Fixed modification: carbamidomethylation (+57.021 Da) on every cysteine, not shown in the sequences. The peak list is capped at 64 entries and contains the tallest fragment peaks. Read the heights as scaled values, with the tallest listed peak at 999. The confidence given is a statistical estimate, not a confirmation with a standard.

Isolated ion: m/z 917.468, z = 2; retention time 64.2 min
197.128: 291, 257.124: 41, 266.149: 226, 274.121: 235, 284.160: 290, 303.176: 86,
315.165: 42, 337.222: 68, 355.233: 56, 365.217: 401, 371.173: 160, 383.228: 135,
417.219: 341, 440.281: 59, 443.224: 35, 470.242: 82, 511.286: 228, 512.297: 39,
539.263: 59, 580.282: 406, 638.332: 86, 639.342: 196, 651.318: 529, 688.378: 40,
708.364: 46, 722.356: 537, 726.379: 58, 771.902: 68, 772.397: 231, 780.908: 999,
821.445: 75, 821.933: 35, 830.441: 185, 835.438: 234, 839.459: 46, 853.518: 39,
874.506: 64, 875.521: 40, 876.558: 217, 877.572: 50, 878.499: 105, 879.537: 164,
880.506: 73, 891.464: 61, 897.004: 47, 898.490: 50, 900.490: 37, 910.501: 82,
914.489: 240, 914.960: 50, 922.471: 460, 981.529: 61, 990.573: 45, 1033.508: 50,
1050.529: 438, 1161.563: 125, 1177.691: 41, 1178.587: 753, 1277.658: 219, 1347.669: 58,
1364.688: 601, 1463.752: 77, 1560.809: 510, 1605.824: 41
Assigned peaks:
ion	m/z
y2 +QR	303.176
y3 +N	417.219
y4 +Y	580.282
y5 +A	651.318
y6 +A	722.356
y7 +L	835.438
y8 +S	922.471
y9 +Q	1050.529
y10 +Q	1178.587
y11 +V	1277.658
y12 +S	1364.688
y13 +V	1463.752
y14 +P	1560.809
y14^2+	780.908
y15^2+ +V	830.441
b2 +(carb)-MV	274.121
b3 +P	371.173
b4 +V	470.242
y9-NH3	1033.508
y10-NH3	1161.563
y12-NH3	1347.669
y14-H2O^2+	771.902
y14-NH3^2+	772.397
y15-NH3^2+	821.933
b5-H2O	539.263
b6-H2O	638.332
internal VP	197.128
internal QQ	257.124
internal PVS-H2O	266.149
internal PVS	284.160
internal SVQ	315.165
internal VPVS	383.228
internal SVQQ	443.224
internal PVSVQ	511.286
internal PVSVQQ	639.342
Candidate sequences:
1. (carb)-MVPVSVQQSLAAYNQR | 99%
Chemical formula: C78H128N24O25S; Calculated monoisotopic mass: 1832.9203 Da; Species: Homo sapiens; Neutral mass: 1832.921 Da; Residues whose order the peaks leave open: Q15-R16

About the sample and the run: The sample was prepared from Homo sapiens. Sample conditions: strain: BT-474; material: cultured breast cancer cells; extract: full proteome, hydrophilic strong anion exchange fractionation; fraction: 2. For digestion, trypsin was used. Fragmentation type: HCD.